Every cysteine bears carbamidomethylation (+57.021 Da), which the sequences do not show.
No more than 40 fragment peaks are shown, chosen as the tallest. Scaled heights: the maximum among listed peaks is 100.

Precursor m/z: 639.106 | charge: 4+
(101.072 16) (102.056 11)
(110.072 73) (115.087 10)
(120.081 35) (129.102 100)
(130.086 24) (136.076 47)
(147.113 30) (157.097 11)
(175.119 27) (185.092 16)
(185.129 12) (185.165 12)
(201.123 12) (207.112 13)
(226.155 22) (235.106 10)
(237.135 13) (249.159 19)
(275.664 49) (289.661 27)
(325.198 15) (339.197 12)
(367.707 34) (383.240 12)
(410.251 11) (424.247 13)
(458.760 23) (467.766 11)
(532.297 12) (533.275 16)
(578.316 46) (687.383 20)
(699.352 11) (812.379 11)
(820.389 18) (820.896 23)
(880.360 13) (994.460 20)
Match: LRNGHVGISFVPKETGEHLVHVK
Match probability: 0.90
Mods: none | Monoisotopic mass: 2552.3976 Da | Backbone bonds with an ion: 8 of 22 | Organism: Homo sapiens | Neutral mass: 2552.395 Da
Fragment ions:
ion	m/z
Imm-E	102.056
Imm-H	110.072
Imm-F	120.081
y1-H2O	129.102
y1-NH3	130.086
y1	147.113
VG internal	157.097
IS internal	201.123
SF-CO internal	207.112
PK internal	226.155
SF internal	235.106
HV internal	237.135
b5(2+)	289.661
b6(2+)	339.197
b7(2+)	367.707
y3	383.240
b8(2+)	424.247
b9-H2O(2+)	458.760
b9(2+)	467.766
b10-H2O(2+)	532.297
b5	578.316
y12(2+)	687.383

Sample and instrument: Sample source (organism): Homo sapiens. The study maps proteome changes in primary human peripheral blood mononuclear cells after inflammatory stimulation and after treatment of activated cells with the glucocorticoid dexamethasone. This dataset holds the nuclear protein fraction of stimulated, dexamethasone-treated cells from three donors, each split into four fractions and measured twice. Sample details: material: peripheral blood mononuclear cells; treatment: inflammatory stimulation plus dexamethasone; extract: nuclear proteins; method: Q Exactive LC-MS/MS. The protease used was trypsin. Fragmentation technique: HCD.